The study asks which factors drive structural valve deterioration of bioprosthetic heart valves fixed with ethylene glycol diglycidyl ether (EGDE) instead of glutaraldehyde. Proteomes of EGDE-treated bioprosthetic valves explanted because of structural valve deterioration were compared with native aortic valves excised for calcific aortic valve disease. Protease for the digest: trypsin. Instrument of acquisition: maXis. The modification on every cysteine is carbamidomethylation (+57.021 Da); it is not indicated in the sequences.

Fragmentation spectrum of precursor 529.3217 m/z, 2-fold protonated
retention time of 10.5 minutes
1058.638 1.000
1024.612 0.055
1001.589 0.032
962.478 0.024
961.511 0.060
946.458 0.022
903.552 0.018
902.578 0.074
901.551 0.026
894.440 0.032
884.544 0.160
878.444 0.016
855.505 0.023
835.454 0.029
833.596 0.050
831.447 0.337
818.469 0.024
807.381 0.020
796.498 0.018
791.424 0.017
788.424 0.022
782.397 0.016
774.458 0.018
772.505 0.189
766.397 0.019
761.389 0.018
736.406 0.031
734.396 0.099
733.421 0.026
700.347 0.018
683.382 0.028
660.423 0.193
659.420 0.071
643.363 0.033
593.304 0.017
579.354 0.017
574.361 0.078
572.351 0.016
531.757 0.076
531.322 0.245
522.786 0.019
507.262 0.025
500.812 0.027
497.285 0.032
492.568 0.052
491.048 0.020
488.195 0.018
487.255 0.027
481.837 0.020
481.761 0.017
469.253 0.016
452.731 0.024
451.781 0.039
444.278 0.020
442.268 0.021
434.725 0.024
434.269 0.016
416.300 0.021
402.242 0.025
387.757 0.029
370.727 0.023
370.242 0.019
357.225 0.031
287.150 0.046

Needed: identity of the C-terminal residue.
The residue is arginine (R).

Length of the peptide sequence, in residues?
The peptide has 9 residues.

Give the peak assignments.
416.300: y3 +IKR
531.322: y4 +D
659.420: y5 +K
772.505: y6 +L
901.551: y7 +E
500.812: y8 2+ +V
442.268: b8 2+

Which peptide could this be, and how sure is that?
1. GVELKDIKR [very strong, 99%]

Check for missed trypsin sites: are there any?
The missed-cleavage count is 2, with no cut after K5 and K8.

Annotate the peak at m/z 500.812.
What appears at m/z 500.812 is y8 2+, namely the last 8 residues (VELKDIKR), charge 2+.

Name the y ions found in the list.
y3, y4, y5, y6, y7 and y8.